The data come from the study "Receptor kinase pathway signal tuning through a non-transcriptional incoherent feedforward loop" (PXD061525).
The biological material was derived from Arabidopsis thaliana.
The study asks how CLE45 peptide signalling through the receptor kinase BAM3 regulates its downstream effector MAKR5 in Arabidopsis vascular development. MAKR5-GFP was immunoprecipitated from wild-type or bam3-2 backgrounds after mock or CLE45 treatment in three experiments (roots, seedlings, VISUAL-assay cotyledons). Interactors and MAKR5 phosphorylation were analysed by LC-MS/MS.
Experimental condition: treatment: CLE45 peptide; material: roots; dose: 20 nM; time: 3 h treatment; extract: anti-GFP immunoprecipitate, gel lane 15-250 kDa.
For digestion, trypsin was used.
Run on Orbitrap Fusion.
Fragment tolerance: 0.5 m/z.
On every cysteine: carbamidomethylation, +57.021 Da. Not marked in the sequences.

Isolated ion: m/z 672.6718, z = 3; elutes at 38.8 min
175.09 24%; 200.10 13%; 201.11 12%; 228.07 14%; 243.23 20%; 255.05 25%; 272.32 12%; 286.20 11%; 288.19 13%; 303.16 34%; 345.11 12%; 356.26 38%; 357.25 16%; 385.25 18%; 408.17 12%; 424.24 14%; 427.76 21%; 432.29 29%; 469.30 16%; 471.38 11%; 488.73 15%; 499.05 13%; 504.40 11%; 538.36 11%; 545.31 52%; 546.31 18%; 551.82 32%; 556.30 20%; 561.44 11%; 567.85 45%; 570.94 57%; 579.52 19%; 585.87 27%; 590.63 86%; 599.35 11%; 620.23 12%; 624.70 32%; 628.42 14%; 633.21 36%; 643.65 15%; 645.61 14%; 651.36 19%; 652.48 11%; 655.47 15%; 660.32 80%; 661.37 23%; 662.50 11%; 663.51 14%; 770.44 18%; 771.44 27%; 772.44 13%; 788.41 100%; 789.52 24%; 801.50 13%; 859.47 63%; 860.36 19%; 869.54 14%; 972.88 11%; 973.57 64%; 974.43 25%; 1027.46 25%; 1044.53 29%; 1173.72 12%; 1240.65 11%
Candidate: LNQLSISSEANAQDIEQR
Reliability: 99%
Could also be: none found
Molecular formula: C82H138N26O33
Precursor error: +0.8 ppm
Matched intensity: 51%
Bonds covered: 13 of 17
Precursor neutral mass: 2014.994 Da
Peak annotations: 788.41 (y6), 660.32 (y5), 973.57 (y8), 859.47 (y7), 545.31 (y4), 356.26 (b3), 303.16 (y2), 1044.53 (y9), 432.29 (y3), 1027.46 (y9-17), 974.43 (y8 isotope), 789.52 (y6 isotope), 175.09 (y1), 661.37 (y5 isotope), 556.30 (b5), 651.36 (b6-18), 860.36 (y7 isotope), 579.52 (b11(2+)), 770.44 (y6-18), 546.31 (y4 isotope), 469.30 (b4), 228.07 (b2), 200.10 (a2), 286.20 (y2-17), 538.36 (b5-18)